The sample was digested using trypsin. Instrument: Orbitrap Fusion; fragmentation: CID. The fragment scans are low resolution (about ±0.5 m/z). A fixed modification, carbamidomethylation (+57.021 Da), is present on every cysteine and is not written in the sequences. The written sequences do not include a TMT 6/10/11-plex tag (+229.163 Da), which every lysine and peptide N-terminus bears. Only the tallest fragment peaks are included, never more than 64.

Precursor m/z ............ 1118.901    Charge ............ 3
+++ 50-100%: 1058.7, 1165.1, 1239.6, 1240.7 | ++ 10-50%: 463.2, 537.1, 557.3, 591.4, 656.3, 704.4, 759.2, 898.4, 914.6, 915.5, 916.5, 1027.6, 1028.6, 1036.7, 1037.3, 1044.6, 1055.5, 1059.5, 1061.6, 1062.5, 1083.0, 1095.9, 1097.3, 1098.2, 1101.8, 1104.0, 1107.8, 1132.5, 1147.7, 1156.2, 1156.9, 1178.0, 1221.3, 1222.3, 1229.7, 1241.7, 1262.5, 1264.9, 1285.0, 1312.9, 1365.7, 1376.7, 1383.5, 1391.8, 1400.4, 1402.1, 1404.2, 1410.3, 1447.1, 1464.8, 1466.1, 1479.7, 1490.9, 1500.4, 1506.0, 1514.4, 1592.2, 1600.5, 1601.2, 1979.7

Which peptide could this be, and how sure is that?
VVEVNQYANECAEENHPDLPLIQSK
Posterior probability: 99%
Next best: n/a

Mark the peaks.
* 1239.6 = y9
* 1058.7 = b16^2+
* 1027.6 = y7
* 914.6 = y6
* 1221.3 = b19^2+
* 915.5 = y6 isotope
* 1028.6 = y7 isotope
* 898.4 = b6
* 1061.6 = b7
* 557.3 = b3
* 1376.7 = y10
* 704.4 = y4
* 1447.1 = b23^2+
* 591.4 = y3
* 1055.5 = y16^2+
* 1147.7 = y18^2+
* 1062.5 = b7 isotope
* 463.2 = y2
* 656.3 = b4
* 1132.5 = b8
* 1490.9 = y11

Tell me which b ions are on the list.
b3, b4, b6, b7, b8, b16, b19 and b23.

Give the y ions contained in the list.
y2, y3, y4, y6, y7, y9, y10, y11, y16 and y18.

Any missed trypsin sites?
Missed sites: 0.

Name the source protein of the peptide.
Spectrin alpha chain, erythrocytic 1 (SPTA1, P02549), residues 214 to 238.